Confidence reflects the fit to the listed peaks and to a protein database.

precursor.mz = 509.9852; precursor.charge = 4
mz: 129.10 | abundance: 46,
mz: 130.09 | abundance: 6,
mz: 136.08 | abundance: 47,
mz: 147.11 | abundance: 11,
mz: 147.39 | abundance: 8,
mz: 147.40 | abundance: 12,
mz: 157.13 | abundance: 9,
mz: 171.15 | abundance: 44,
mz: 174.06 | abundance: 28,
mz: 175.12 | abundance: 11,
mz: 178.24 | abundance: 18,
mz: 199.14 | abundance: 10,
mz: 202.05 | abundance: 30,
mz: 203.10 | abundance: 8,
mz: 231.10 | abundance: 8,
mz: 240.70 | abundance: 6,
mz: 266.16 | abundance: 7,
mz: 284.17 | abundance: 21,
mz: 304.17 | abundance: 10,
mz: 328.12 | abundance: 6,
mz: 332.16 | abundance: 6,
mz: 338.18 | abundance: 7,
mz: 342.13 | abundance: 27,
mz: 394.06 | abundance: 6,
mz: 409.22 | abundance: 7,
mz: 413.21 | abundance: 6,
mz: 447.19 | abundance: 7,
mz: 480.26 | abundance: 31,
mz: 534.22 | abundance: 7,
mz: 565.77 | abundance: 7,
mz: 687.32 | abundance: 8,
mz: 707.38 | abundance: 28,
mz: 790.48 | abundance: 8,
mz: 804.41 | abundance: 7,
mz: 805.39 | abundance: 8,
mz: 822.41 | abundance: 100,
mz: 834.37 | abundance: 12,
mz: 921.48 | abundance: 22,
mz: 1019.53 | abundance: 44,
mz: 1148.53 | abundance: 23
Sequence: W(+31.99)LDSNQLADKEEYEHK (90%)
Formula: C88H129N23O33
Share of listed intensity explained: 30%
Bonds covered: 8 of 15
Assignments: y1 at 147.11 | y2 at 284.17 | y3 at 413.21 | y6 at 834.37 | y9 at 1148.53 | b2 at 332.16 | b3 at 447.19 | b4 at 534.22 | y1-18 at 129.10 | y1-17 at 130.09 | y2-18 at 266.16 | y5-18 at 687.32 | a2 at 304.17 | imm(Y) at 136.08

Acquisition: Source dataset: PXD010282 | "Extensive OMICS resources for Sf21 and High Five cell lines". The study covers Spodoptera frugiperda and Trichoplusia ni. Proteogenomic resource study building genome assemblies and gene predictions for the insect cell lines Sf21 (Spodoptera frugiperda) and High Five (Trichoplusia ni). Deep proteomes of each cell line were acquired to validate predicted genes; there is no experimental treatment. Sample conditions: strain: High Five; material: cells; extract: tryptic peptides, high pH reversed-phase prefractionated; method: MaxQuant Andromeda peak list, HCD FTMS. enzyme=trypsin. Processing: isotope clusters collapsed and converted to charge 1; other peaks left as measured.